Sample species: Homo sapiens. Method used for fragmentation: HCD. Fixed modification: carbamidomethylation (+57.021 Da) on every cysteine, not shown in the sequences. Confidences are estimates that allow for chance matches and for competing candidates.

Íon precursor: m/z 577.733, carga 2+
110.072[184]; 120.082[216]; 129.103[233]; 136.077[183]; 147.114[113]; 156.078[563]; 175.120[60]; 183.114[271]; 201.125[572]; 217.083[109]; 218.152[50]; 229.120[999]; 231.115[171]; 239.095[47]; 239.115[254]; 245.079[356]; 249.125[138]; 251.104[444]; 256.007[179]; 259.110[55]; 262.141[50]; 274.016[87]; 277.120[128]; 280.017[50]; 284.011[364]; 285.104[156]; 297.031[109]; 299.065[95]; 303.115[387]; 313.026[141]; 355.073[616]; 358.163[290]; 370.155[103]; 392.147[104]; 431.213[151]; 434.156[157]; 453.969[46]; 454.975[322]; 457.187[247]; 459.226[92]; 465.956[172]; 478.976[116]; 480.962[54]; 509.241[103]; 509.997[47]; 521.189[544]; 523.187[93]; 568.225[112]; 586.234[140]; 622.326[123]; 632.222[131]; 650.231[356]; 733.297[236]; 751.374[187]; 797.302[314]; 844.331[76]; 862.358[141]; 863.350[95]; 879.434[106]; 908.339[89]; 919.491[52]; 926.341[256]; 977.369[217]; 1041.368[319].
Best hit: IDEFESMM[Oxidation]H
Posterior probability: 99%
Could also be: -
Mods: oxidation on M8
Intensity explained: 57%
Cleavages seen: 8 of 8
Organism: Homo sapiens
Order not fixed by the main ion series: none
Fragment matches:
156.078	y1
303.115	y2
434.156	y3
521.189	y4
650.231	y5
797.302	y6
926.341	y7
1041.368	y8
229.120	b2
358.163	b3
239.115	y2-64
285.104	y2-18
370.155	y3-64
457.187	y4-64
586.234	y5-64
632.222	y5-18
908.339	y7-18
977.369	y8-64
201.125	a2
217.083	int(ES)
245.079	int(DE)
249.125	int(EF-28)
259.110	int(EF-18)
277.120	int(EF)
392.147	int(DEF)
110.072	imm H
120.082	imm F